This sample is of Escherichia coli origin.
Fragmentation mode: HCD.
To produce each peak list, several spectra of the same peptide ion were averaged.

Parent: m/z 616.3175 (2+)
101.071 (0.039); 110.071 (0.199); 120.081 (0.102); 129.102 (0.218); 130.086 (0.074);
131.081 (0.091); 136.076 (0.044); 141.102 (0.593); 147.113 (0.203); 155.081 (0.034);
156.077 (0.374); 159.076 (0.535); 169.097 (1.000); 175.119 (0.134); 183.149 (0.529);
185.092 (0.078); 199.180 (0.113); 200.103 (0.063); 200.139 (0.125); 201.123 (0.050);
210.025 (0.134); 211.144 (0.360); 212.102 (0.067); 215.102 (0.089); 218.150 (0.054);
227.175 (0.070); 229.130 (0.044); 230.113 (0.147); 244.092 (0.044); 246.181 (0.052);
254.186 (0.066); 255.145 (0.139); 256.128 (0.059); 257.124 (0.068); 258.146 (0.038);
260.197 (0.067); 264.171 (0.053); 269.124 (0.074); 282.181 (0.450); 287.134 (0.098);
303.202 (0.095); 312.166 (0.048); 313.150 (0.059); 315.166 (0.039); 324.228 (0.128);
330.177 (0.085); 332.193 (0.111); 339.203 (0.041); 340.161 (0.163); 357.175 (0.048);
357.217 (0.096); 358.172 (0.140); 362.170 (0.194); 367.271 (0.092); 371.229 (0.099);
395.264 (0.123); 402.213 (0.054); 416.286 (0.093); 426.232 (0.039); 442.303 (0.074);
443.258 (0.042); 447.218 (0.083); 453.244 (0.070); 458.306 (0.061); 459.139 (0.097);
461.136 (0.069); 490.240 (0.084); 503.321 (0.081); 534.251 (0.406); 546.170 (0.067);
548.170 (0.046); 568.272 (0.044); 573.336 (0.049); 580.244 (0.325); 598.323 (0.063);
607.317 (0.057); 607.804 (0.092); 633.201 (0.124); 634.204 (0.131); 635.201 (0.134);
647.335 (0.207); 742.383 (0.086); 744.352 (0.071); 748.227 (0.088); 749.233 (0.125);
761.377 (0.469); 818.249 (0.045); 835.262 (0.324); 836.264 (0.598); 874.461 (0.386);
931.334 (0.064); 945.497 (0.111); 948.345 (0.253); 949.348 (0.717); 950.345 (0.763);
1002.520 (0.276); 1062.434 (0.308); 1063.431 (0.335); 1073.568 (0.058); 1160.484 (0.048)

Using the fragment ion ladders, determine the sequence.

The 2+ precursor ion, m/z 616.3175, has neutral mass 1230.620 Da.

y ions read from the C-terminal end; the starting point is water plus a proton (19.018):
y1 147.113: +128.095 = K
y2 218.150: +71.037 = A
y3 332.193: +114.043 = N
y4 447.218: +115.025 = D
y5 534.251: +87.033 = S
y6 647.335: +113.084 = L/I
y7 761.377: +114.042 = N
y8 874.461: +113.084 = L/I
y9 945.497: +71.036 = A
y10 1002.520: +57.023 = G
Step from the last y ion to MH+: 229.11 = tentatively Q + T, order unknown

b ladder (N-terminus first), start = proton (1.007):
b2 159.076: +158.069 = tentatively A + S, or G + T, order unknown
b3 230.113: +71.037 = A
b4 287.134: +57.021 = G
b5 358.172: +71.038 = A

From these steps alone: <gap 158.069>AGALNLSDNAK. Each L may be isoleucine.

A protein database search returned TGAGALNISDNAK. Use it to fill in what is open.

- TG: calculated 158.069, observed 158.069
Whole peptide: calculated 1230.620 Da, measured 1230.620.

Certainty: near certain, 99%
Peak identities:
129.102 → y1-H2O
130.086 → y1-NH3
131.081 → a2
147.113 → y1
159.076 → b2
200.103 → AGA internal
200.139 → y2-H2O
201.123 → y2-NH3
212.102 → b3-H2O
218.150 → y2
230.113 → b3
257.124 → GAGA internal
269.124 → b4-H2O
287.134 → b4
315.166 → y3-NH3
330.177 → a5
332.193 → y3
340.161 → b5-H2O
358.172 → b5
447.218 → y4
453.244 → b6-H2O
534.251 → y5
568.272 → b7-NH3
607.317 → precursor-H2O^2
607.804 → precursor-NH3^2
647.335 → y6
744.352 → y7-NH3
761.377 → y7
874.461 → y8
945.497 → y9
1002.520 → y10